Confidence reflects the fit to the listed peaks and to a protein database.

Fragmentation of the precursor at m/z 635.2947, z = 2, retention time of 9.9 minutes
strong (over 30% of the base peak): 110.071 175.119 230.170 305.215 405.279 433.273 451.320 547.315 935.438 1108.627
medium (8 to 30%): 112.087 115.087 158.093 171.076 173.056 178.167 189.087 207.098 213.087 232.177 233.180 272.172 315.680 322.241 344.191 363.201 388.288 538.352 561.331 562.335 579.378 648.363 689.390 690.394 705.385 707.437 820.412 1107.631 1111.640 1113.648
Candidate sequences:
1. (tmtpro)-QNTGDDQTS - high, 99%
Modifications: a TMTpro tag on the N-terminus | Bond coverage: 7 of 8 | Protein: Golgi apparatus membrane protein TVP23 homolog B (TVP23B, Q9NYZ1) | Residues: 197-205 | Observed mass: 1268.575 Da | Order not shown by the fragments: T8-S9
Fragment assignments: 189.087 y2-H2O | 207.098 y2 | 305.215 whole tag | 405.279 a1 | 433.273 b1 | 547.315 b2 | 648.363 b3 | 705.385 b4 | 820.412 b5 | 935.438 b6

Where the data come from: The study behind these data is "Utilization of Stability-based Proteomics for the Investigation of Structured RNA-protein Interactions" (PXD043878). The sample was taken from Homo sapiens. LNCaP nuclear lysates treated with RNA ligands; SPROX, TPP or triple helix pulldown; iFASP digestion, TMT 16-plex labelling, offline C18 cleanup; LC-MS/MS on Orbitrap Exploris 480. Experimental condition: strain: LNCaP; material: nuclear lysate. Proteins were proteolysed with trypsin. Spectra were acquired by HCD fragmentation; the instrument was Orbitrap Exploris 480.